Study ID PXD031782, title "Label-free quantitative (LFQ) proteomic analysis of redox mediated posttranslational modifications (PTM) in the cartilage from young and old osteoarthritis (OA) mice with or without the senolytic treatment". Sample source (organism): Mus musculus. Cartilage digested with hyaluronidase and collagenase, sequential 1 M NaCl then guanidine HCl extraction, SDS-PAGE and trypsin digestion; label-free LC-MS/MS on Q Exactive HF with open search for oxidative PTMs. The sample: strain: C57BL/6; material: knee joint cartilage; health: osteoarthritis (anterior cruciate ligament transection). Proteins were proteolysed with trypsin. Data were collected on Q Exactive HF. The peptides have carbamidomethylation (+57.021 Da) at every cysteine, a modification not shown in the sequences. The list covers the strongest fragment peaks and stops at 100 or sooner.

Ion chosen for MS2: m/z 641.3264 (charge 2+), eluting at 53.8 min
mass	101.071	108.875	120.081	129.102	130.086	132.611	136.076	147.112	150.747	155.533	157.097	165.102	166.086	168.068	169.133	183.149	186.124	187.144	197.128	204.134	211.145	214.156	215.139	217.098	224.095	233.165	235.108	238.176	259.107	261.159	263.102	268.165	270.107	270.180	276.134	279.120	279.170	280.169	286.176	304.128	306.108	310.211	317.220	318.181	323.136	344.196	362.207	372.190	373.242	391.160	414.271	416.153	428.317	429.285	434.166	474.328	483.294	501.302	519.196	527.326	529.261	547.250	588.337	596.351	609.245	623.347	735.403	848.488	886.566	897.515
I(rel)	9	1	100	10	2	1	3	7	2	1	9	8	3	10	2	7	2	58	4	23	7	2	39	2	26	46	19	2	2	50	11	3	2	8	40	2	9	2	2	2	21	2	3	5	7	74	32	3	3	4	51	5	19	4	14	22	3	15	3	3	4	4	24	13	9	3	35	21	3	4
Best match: (+43.01)-DFQLFSSPLGK (80%)
Observed mass: 1280.638 Da
Fragment annotation:
- imm. Q, 101.07
- imm. F, 120.08
- y(1)-H2O, 129.10
- y(1)-NH3, 130.09
- y(1), 147.11
- y(2)-H2O, 186.12
- y(2), 204.13
- internal PLG, 268.17
- b(2), 306.11
- y(3), 317.22
- y(4), 414.27
- b(3)-H2O, 416.15
- b(3), 434.17
- y(5)-H2O, 483.29
- y(5), 501.30
- b(4), 547.25
- y(6), 588.34
- y(7), 735.40
- y(8), 848.49